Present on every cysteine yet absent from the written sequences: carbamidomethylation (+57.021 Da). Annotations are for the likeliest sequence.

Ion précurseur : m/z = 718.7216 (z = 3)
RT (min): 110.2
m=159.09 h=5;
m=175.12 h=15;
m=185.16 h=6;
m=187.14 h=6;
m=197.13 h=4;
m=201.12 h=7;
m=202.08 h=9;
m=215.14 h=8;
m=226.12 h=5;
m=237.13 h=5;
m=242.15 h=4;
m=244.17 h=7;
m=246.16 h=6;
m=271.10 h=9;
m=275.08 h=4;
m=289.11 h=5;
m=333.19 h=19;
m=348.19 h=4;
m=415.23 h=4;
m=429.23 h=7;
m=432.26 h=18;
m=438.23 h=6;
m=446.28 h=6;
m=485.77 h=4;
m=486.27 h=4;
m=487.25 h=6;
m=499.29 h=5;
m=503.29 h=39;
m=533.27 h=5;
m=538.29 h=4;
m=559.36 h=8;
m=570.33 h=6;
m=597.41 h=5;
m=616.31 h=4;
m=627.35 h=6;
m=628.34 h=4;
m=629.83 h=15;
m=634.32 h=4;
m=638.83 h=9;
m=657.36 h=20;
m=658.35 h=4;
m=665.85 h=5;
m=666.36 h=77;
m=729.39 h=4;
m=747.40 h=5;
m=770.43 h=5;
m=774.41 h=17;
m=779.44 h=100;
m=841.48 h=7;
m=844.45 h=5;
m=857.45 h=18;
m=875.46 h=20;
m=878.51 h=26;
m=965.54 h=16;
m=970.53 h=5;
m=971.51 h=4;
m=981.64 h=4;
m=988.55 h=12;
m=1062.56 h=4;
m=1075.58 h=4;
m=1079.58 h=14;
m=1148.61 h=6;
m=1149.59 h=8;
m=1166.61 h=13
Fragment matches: 175.12 is y1 +R | 246.16 is y2 +A | 333.19 is y3 +S | 432.26 is y4 +V | 503.29 is y5 +A | 666.36 is y6 +Y | 779.44 is y7 +L | 878.51 is y8 +V | 965.54 is y9 +S | 1079.58 is y10 +N | 1166.61 is y11 +S | 242.15 is b3 +GAL | 499.29 is b5 +KE | 570.33 is b6 +A | 627.35 is b7 +G | 774.41 is b8 +F | 875.46 is b9 +T | 438.23 is b9²⁺ | 988.55 is b10 +L | 1075.58 is b11 +S | 538.29 is b11²⁺ | 638.83 is b13²⁺ +NS | 415.23 is y4-NH3 | 486.27 is y5-NH3 | 1062.56 is y10-NH3 | 1148.61 is y11-H2O | 1149.59 is y11-NH3 | 857.45 is b9-H2O | 429.23 is b9-H2O²⁺ | 970.53 is b10-H2O | 971.51 is b10-NH3 | 485.77 is b10-H2O²⁺ | 629.83 is b13-H2O²⁺ | 187.14 is internal TL-CO | 197.13 is internal TL-H2O | 201.12 is internal LS | 202.08 is internal SN | 215.14 is internal TL | 271.10 is internal SNS-H2O | 289.11 is internal SNS | 348.19 is internal LYA
Call: GALKEAGFTLSNSVLYAVSAR
Match probability: 0.99
Error: -2.4 ppm | Explained intensity: 81% | From protein: Uncharacterized protein (NEMVEDRAFT_v1g243450, A7S7W7) | Organism: Nematostella vectensis | Residues the ladder does not order: G1-L3, K4-E5

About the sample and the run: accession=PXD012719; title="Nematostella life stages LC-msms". Sample organism: Nematostella vectensis. The digest was prepared with trypsin. Spectra were acquired by HCD fragmentation; the instrument was Q Exactive.